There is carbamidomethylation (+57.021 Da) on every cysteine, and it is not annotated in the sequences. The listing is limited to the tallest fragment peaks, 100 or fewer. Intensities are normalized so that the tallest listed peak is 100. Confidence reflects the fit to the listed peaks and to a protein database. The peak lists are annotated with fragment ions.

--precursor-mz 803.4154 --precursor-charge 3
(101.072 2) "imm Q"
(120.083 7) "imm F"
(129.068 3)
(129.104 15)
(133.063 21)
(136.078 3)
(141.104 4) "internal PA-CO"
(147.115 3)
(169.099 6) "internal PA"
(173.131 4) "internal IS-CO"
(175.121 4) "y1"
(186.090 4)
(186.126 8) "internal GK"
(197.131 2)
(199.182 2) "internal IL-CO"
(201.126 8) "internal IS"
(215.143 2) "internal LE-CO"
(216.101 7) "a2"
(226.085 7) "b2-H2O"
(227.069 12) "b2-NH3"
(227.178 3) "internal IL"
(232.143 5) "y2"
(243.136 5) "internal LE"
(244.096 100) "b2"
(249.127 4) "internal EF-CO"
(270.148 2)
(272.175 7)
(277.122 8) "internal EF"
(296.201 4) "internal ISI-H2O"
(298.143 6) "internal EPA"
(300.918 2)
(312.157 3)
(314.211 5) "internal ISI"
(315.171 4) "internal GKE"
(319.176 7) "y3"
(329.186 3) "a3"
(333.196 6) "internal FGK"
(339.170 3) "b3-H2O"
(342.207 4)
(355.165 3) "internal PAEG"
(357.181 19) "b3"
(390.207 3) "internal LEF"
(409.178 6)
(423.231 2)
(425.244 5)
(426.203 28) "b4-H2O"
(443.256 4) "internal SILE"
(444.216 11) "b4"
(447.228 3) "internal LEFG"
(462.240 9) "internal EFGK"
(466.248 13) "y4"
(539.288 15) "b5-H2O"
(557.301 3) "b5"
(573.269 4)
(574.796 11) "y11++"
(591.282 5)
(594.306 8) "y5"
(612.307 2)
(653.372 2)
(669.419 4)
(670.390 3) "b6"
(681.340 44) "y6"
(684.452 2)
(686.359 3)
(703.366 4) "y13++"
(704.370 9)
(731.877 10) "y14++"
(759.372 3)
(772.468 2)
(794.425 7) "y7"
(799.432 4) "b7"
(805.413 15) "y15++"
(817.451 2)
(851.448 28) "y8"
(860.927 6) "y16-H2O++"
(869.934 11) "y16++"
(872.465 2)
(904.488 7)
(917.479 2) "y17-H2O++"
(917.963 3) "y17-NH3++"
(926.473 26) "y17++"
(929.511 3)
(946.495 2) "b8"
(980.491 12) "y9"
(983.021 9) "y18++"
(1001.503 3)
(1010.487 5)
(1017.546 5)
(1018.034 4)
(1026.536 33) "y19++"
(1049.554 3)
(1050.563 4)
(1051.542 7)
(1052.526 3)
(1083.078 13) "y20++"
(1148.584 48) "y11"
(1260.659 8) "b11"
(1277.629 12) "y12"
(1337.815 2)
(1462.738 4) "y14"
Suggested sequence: DQISILEFGKEPAEGISQFSGR
Match confidence: firm
Mods: none | Bonds covered: 19 of 21 | Protein match: Toxic anion resistance protein (RAK27_13155, A0AAW9JS43) | Location: 48-69 | Measured neutral mass: 2407.224 Da | Order taken from the database: D1-Q2, P12-A13

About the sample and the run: Sample conditions: material: bacterial cells; medium: meat simulation medium; time: exponential growth phase. The proteins were cleaved with trypsin. How were the spectra acquired? On Q Exactive HF-X, using HCD.